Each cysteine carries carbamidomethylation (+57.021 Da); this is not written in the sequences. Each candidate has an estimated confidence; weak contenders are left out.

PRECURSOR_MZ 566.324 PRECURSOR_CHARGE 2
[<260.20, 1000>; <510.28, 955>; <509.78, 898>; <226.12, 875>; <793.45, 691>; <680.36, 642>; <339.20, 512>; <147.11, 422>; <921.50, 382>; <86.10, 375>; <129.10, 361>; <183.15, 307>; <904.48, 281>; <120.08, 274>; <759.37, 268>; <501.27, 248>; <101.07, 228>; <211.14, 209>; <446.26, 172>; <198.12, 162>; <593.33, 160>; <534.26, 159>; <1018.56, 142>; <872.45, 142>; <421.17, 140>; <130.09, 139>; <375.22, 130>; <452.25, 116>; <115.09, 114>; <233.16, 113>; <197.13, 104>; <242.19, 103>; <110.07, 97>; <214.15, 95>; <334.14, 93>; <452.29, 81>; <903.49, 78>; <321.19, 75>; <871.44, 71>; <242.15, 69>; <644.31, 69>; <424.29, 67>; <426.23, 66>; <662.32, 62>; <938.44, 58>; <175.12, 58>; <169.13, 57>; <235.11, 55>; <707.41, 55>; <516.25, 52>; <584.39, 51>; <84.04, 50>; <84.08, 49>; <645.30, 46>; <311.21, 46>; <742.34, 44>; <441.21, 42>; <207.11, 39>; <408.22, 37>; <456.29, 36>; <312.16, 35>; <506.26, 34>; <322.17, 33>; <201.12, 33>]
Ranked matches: {"LPQISFADLK": "very high, 99%"}
PTMs: none | Formula: C53H86N12O15 | Monoisotopic mass: 1130.6336 Da | Share of listed intensity explained: 87% | Cleavages seen: 9 of 9 | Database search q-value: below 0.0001 | Observed mass: 1130.633 Da
Peak identities: 147.11 is y1; 260.20 is y2; 375.22 is y3; 446.26 is y4; 593.33 is y5; 680.36 is y6; 793.45 is y7; 921.50 is y8; 1018.56 is y9; 509.78 is y9²⁺; 211.14 is b2; 339.20 is b3; 452.29 is b4; 872.45 is b8; 129.10 is y1-H2O; 130.09 is y1-NH3; 242.19 is y2-H2O; 903.49 is y8-H2O; 904.48 is y8-NH3; 452.25 is y8-H2O²⁺; 501.27 is y9-NH3²⁺; 321.19 is b3-H2O; 322.17 is b3-NH3; 183.15 is a2; 311.21 is a3; 424.29 is a4; 198.12 is PQ-CO internal; 201.12 is IS internal; 207.11 is SF-CO internal; 214.15 is QI-CO internal; 226.12 is PQ internal; 235.11 is SF internal; 242.15 is QI internal; 334.14 is FAD internal; 421.17 is SFAD internal; 426.23 is PQIS internal; 84.04 is Q-NH3 immonium; 84.08 is K-NH3 immonium; 86.10 is L/I immonium; 101.07 is Q immonium; 120.08 is F immonium; 510.28 is y9²⁺ isotope

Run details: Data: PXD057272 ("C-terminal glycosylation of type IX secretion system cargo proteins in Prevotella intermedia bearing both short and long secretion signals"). Organism(s): Prevotella intermedia ATCC 25611 = DSM 20706. Sample details: strain: ATCC 25611; medium: brain-heart infusion and tryptic soy broth with hemin, vitamin K and cysteine; time: 24 h growth. Peptides were produced with trypsin as the protease. The instrument in this experiment was Orbitrap Fusion Lumos.